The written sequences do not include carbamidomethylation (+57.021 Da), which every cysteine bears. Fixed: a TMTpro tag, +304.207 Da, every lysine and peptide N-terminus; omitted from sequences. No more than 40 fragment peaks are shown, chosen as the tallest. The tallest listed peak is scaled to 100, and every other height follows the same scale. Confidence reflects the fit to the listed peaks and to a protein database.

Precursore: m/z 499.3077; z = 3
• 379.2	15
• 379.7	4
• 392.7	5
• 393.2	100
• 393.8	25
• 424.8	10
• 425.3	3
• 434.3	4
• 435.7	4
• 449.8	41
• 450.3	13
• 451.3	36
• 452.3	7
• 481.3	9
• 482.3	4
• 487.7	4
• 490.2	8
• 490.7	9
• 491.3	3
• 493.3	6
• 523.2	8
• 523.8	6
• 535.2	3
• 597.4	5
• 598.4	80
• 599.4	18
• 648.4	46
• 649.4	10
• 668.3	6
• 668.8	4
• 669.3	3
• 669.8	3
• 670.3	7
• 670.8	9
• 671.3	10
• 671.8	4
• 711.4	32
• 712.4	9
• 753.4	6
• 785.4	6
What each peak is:
ion	m/z
b4^2	393.2
y4^2	424.8
b5^2	449.8
y1	451.3
y1 13C	452.3
y5^2	481.3
b2	535.2
y2	598.4
y2 13C	599.4
b3	648.4
b3 13C	649.4
y3	711.4
y3 13C	712.4
b4	785.4
Peptide matches: {"ETLHLFK": 0.99}
Chemical formula: C58[13C]14H116N12[15N]4O17
Cleavages seen: 5 of 6
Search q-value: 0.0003
Protein match: SCL-interrupting locus protein (STIL, Q15468)
Residues: 335-341
Organism: Homo sapiens
Observed mass: 1494.901 Da
Stretches of unproven order: E1-T2

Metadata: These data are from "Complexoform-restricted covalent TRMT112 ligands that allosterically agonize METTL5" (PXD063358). organism=Homo sapiens. Sample conditions: strain: Ramos; material: cells; extract: streptavidin enrichment of probe-labelled proteins (protein-directed ABPP); method: TMT multiplex, MS3, Orbitrap; multiplexed conditions: DMSO or competitors FWG-1A, FWG-1B, FWG-2A, FWG-2B (50 µM, 3 h) followed by alkyne probes FWG-3A, FWG-3B, FWG-4A, FWG-4B (10 µM, 1 h); fraction: 09. Proteolysis was carried out with trypsin. Fragmentation mode: CID. MS2 resolution: low (0.5 m/z tolerance).